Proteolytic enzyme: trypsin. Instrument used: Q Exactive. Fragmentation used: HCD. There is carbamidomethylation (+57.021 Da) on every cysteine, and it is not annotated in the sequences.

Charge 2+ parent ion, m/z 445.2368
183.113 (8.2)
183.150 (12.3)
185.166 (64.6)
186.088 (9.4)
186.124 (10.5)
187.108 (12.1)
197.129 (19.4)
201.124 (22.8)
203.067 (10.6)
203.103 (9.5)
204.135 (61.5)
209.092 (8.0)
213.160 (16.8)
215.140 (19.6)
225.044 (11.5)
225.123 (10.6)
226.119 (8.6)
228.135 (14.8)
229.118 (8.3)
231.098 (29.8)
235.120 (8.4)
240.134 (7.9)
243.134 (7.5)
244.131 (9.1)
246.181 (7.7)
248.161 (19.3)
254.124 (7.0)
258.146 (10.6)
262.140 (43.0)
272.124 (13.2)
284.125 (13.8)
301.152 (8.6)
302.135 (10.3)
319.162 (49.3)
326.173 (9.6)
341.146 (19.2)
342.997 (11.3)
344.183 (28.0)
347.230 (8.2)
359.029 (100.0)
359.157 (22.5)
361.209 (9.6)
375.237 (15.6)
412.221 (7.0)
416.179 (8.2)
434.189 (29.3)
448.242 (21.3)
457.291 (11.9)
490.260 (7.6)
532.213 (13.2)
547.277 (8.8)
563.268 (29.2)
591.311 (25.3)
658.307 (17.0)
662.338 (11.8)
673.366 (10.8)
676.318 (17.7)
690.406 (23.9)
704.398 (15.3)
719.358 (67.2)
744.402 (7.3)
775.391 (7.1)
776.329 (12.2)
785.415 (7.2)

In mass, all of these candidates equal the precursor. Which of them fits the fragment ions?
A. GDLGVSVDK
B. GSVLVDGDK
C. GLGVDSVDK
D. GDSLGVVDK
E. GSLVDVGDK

Chosen: C (GLGVDSVDK). The b and y ion matches total 3 for A, 4 for B, 7 for C, 2 for D and 3 for E.

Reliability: 0.99
Peak labels:
- 262.140: y(2) +DK
- 361.209: y(3) +V
- 448.242: y(4) +S
- 563.268: y(5) +D
- 662.338: y(6) +V
- 719.358: y(7) +G
- 228.135: b(3) +GLG
- 244.131: y(2)-H2O
- 344.183: y(3)-NH3
- 272.124: int GVD
- 284.125: int VDS-H2O
- 302.135: int VDS
- 359.157: int GVDS
Likely interfering peptide: NAITDVTR [z=2] - b(2) 186.088, y(3) 375.237, y(4) 490.260, y(5) 591.311, y(6) 704.398